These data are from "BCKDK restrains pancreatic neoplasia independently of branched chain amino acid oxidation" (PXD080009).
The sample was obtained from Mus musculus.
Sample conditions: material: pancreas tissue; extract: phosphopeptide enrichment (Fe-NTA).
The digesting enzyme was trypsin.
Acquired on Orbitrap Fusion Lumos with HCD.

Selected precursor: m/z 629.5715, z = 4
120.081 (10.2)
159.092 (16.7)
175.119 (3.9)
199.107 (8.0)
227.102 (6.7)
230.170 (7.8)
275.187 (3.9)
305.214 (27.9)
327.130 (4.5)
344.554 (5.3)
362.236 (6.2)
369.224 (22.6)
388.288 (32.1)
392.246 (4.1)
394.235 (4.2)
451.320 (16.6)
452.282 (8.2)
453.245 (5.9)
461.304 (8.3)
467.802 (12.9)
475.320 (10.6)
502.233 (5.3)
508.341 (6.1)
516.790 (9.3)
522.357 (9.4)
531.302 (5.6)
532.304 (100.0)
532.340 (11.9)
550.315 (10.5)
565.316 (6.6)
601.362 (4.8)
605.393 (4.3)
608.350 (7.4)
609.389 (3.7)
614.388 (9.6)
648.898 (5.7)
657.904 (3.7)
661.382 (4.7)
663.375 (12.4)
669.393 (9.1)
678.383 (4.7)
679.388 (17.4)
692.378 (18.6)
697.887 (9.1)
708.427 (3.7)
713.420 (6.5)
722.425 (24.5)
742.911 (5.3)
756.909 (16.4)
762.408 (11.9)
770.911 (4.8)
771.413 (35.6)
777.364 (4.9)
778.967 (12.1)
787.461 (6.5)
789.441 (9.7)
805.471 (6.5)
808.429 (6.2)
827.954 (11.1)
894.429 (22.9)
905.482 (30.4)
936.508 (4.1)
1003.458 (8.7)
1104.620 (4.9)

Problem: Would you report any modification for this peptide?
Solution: Yes, this peptide has a TMTpro tag on the N-terminus, carbamidomethylation on C4, a TMTpro tag on K8 and phosphorylation on S14.

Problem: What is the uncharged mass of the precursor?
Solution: The neutral mass is 2514.257 Da, from (m/z − 1.00728) × 4.

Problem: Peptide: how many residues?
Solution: 17 residues in total.

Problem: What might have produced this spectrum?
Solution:
1. (tmtpro)-GLGC(cam)SDWK(tmtpro)PEAGLS(ph)PPR (0.99)

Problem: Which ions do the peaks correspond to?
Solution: W immonium (159.092) | y1 (175.119) | intact tag (305.214) | b1 (362.236) | y3 (369.224) | y9-H3PO4²⁺ (453.245) | b2 (475.320) | y9²⁺ (502.233) | b3 (532.340) | y6-H3PO4 (608.350) | y10-H3PO4²⁺ (669.393) | y7-H3PO4 (679.388) | b4 (692.378) | b8²⁺ (756.909) | y7 (777.364) | y8-H3PO4 (808.429) | b6 (894.429) | b11²⁺ (905.482) | y9 (1003.458)

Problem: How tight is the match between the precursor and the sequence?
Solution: Error -0.7 ppm vs. calculated m/z 629.5720.

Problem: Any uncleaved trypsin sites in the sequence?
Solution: No missed cleavages.

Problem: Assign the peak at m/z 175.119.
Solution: The identity of the m/z 175.119 peak is y1: the last residue (R), charge 1+.